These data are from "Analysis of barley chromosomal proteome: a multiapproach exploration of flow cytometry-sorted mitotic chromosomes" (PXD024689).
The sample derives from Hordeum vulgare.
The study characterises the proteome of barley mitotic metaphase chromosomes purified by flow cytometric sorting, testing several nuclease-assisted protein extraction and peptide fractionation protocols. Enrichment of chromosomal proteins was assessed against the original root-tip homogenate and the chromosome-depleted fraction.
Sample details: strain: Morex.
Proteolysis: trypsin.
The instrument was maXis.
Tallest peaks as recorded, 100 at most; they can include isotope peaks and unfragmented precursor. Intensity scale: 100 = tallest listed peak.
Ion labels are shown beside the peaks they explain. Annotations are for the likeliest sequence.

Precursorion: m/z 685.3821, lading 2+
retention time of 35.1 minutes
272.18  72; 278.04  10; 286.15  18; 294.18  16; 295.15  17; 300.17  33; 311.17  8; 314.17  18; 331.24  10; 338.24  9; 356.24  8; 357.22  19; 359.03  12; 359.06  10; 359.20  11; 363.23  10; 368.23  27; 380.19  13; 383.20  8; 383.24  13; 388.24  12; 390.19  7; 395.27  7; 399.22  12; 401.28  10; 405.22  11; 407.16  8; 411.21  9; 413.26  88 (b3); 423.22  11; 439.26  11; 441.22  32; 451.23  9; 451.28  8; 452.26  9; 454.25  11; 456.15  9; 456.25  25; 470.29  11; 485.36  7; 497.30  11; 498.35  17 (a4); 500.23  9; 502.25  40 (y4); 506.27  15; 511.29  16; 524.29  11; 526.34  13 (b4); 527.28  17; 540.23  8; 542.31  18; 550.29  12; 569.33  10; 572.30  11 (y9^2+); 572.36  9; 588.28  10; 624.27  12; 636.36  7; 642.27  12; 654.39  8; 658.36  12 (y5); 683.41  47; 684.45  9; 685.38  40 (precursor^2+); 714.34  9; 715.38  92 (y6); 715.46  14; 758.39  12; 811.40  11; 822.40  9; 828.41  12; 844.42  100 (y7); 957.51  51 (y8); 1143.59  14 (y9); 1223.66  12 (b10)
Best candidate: LLWIEGRPEEK (confidence 99%)
Modified residues: none
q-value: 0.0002
Order taken from the database: P8-E10